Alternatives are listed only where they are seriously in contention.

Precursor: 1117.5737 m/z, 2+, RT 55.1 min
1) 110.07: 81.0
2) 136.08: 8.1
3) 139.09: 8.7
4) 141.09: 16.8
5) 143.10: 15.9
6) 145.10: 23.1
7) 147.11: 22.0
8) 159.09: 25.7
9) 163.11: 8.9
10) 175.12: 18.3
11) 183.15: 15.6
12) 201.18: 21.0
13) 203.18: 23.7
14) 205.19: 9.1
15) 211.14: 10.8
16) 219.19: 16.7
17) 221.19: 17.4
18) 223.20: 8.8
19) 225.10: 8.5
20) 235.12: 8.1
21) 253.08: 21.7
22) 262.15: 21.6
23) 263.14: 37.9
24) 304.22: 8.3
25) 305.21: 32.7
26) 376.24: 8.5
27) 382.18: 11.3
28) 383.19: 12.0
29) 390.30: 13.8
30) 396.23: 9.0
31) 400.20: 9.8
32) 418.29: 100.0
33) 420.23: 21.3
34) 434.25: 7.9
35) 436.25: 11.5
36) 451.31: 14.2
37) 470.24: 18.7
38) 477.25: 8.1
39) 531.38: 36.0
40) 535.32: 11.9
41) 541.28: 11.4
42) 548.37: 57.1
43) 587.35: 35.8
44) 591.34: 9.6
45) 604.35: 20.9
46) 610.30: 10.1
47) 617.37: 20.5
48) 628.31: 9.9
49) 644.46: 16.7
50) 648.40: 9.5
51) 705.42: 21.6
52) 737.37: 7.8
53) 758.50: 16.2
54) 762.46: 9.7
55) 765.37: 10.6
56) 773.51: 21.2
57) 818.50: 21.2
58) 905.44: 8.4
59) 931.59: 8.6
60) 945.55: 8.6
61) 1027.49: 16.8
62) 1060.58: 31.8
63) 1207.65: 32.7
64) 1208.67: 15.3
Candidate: [iTRAQ8plex]-IILEGDDFPPFQASHPF
How sure: 99%
Next best: nothing close
Elemental formula: C99[13C]7H152N23[15N]O29 | Precursor error: -1.5 ppm | Species: Penaeus vannamei
Fragment assignments: b1 418.29 | H immonium 110.07 | y2 263.14 | b2 531.38 | b8 1207.65 | b7 1060.58 | b4 773.51 | internal PPFQ 470.24 | y9 1027.49 | b3 644.46 | a1 390.30 | internal PPFQA 541.28 | y3-H2O 382.18 | internal PPFQAS 628.31 | y3 400.20 | b6 945.55

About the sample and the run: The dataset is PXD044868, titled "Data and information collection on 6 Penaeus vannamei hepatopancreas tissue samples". This sample is of Penaeus vannamei origin. Sample details: material: hepatopancreas; treatment: white spot syndrome virus infection; time: 12 h post infection. The proteins had been digested by trypsin. Mass spectrometer: Q Exactive HF.